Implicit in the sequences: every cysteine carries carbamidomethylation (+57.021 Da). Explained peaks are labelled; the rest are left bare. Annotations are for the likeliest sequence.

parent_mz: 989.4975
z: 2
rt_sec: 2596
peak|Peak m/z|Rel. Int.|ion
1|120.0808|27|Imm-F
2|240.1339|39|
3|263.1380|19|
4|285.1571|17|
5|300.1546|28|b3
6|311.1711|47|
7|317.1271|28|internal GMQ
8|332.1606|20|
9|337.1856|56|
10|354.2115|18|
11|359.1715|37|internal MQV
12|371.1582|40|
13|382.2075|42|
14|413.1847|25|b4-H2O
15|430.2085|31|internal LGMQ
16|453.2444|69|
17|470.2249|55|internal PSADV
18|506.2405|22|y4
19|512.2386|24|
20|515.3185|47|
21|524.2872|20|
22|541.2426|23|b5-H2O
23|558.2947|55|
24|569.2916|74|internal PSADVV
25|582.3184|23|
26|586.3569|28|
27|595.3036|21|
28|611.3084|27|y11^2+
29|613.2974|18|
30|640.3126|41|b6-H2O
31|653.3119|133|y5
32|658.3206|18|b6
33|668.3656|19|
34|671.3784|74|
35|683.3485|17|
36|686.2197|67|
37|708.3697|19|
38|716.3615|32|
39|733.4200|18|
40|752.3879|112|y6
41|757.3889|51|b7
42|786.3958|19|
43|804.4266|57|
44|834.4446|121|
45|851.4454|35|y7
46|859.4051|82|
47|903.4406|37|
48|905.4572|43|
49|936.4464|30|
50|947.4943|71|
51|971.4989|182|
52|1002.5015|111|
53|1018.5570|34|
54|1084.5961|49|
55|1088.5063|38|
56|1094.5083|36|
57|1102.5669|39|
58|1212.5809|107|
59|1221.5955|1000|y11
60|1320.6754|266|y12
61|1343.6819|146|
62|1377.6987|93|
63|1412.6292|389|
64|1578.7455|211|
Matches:
1. ELGMQVVPSADVVFTEEK: 90%
Formula: C87H140N20O30S; Calculated monoisotopic mass: 1976.9765 Da; Share of listed intensity explained: 43%; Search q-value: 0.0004; Source protein: sulfate adenylyltransferase (PPAR00522_LOCUS21808, A0A7S0VKW8); Location: 353-370; Order taken from the database: E1-G3, M4-V6, P8-D11, T15-K18
Apparently also in the isolation window: QNCDNALEDVNISDYEIHYITNPAR, 3+, precursor 988.79. Ions: y5 at 558.2947, y6 at 671.3784, y7 at 834.4446, y8 at 971.4989, y13 at 1578.7455

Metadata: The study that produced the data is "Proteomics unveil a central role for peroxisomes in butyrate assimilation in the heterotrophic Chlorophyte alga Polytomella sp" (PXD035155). The sample under study is from Polytomella sp. SAG 198.80. Conditions of this sample: strain: SAG 198.80; material: cells; medium: HBP medium with butyrate (1 gC/L); time: exponential growth phase. Protein digestion was performed with trypsin. Instrument | Q Exactive HF.